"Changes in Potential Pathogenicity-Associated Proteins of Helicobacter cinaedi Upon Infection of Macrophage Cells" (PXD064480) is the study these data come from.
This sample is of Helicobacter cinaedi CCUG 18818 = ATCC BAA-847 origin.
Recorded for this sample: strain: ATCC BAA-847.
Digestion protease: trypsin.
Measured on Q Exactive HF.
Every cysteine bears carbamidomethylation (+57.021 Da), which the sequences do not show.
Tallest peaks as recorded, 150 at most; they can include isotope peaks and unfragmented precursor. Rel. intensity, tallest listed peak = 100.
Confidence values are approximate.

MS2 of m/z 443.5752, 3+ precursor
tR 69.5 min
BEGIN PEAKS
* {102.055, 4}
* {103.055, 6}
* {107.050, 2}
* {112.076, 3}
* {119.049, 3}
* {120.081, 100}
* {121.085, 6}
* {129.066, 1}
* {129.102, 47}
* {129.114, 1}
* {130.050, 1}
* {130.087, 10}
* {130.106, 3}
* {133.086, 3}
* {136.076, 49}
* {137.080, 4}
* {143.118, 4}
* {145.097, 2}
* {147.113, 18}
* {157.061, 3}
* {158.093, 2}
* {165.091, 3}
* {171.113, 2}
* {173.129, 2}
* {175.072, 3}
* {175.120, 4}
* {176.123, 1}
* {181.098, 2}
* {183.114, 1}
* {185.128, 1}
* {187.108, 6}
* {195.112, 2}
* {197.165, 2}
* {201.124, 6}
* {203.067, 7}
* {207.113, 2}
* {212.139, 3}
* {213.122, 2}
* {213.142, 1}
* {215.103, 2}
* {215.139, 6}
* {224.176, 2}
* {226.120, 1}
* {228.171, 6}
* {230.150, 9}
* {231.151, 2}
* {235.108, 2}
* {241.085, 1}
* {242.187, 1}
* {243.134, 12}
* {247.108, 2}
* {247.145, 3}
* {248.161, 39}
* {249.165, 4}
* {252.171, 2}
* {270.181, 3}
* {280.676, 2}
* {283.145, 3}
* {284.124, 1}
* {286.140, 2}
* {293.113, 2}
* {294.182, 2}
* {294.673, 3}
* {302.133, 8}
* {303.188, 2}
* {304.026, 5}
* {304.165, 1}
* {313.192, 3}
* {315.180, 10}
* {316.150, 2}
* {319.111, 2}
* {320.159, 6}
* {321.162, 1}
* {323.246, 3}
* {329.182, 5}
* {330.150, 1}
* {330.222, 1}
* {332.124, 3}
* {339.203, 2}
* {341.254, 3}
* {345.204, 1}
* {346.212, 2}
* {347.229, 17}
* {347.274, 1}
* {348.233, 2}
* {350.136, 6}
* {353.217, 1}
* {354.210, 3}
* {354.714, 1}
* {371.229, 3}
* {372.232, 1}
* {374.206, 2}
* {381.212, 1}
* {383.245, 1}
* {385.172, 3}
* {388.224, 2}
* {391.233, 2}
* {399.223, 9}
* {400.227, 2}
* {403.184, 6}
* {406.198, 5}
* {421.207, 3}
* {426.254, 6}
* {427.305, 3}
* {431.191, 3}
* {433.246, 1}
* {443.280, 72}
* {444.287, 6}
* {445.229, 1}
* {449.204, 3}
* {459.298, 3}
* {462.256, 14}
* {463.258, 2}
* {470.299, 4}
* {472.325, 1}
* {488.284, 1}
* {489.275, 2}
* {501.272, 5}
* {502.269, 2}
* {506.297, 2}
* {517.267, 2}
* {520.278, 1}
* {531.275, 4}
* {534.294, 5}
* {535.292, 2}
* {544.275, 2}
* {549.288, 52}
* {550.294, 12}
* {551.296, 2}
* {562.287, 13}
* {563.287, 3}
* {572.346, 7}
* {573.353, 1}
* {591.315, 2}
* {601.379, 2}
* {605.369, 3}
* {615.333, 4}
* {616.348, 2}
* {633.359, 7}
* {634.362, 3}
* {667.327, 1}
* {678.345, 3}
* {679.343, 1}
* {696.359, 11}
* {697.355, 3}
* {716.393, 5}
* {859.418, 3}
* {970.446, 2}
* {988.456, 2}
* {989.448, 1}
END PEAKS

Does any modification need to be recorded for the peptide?
No.

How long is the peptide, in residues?
It has 11 residues.

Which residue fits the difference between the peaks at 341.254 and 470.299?
The observed gap, 129.045, agrees with the residue mass of glutamate (E), 129.043.

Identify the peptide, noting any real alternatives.
* VKIEYFSDVTK - very high

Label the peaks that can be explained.
120.081 imm. F, 549.288 y5, 136.076 imm. Y, 129.102 y1-H2O, 248.161 y2, 147.113 y1, 347.229 y3, 462.256 y4, 243.134 IE internal, 550.294 y5 M+1, 696.359 y6, 130.087 y1-NH3, 230.150 y2-H2O, 302.133 SDV internal, 633.359 b5, 203.067 SD internal, 215.139 IE-CO internal, 403.184 SDVT internal, 350.136 FSD internal, 187.108 DV-CO internal, 121.085 imm. F M+1, 201.124 VT internal, 228.171 b2, 534.294 KIEY internal, 406.198 IEY internal, 470.299 b4, 249.165 y2 M+1, 531.275 y5-H2O, 137.080 imm. Y M+1, 102.055 imm. E, 634.362 b5 M+1, 605.369 a5, 449.204 FSDV internal, 678.345 y6-H2O, 341.254 b3, 421.207 y7-H2O++, 332.124 FSD-H2O internal, 859.418 y7, 371.229 KIE internal, 175.072 SD-CO internal, 323.246 b3-H2O, 173.129 VT-CO internal, 215.103 DV internal, 293.113 EY internal, 348.233 y3 M+1, 463.258 y4 M+1, 535.292 KIEY internal M+1, 970.446 y8-H2O, 988.456 y8, 231.151 y2-H2O M+1, 551.296 y5 M+2, 207.113 FS-CO internal, 316.150 DVT internal, 235.108 FS internal, 242.187 KI internal, 372.232 KIE internal M+1, 679.343 y6-H2O M+1, 284.124 SDV-H2O internal, 183.114 VT-H2O internal, 353.217 KIE-H2O internal, 445.229 y4-NH3

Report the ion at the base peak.
The peak at m/z 120.081 is imm. F: the immonium ion of phenylalanine.

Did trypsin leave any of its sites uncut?
1, C-terminal to K2.